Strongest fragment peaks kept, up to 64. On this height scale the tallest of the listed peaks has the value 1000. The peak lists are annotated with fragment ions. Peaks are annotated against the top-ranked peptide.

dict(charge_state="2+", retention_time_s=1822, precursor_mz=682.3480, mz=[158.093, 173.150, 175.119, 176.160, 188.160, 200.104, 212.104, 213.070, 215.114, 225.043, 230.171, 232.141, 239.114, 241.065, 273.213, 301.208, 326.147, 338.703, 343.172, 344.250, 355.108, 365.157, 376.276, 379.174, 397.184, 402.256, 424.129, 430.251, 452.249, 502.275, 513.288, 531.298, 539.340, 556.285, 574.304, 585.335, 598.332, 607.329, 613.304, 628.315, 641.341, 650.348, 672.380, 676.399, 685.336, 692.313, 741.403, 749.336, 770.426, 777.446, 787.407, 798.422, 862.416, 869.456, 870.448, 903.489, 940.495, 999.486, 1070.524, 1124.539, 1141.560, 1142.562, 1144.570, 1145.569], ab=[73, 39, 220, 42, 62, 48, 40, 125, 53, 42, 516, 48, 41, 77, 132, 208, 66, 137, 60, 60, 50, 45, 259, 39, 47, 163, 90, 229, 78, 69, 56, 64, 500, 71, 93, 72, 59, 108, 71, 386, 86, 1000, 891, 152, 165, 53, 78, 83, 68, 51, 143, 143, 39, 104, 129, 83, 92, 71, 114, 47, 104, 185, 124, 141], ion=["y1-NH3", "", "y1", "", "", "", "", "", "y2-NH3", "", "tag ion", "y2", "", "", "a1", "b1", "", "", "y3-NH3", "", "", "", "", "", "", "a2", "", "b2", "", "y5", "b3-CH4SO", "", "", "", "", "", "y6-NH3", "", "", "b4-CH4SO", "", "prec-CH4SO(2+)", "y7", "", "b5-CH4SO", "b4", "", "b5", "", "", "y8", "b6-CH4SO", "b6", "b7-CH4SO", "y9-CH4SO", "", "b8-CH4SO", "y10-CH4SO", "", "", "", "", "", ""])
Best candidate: [TMT6plex]-AEM[Oxidation]N[Deamidated]GLAAQGR (prob. 99%)
Chemical formula: C52[13C]4H95N16[15N]O20S
Precursor mass error: +3.7 ppm
Cleavages seen: 8 of 10
Taxon: Mus musculus
Precursor neutral mass: 1362.681 Da

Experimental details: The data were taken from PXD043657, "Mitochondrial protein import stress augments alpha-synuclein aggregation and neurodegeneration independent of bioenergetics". Source organism: Mus musculus. Recorded for this sample: material: spinal cord, Triton X-100 insoluble fraction; extract: 0.5% Triton X-100 insoluble fraction. The protease here was trypsin. Acquisition instrument: Orbitrap Fusion Lumos.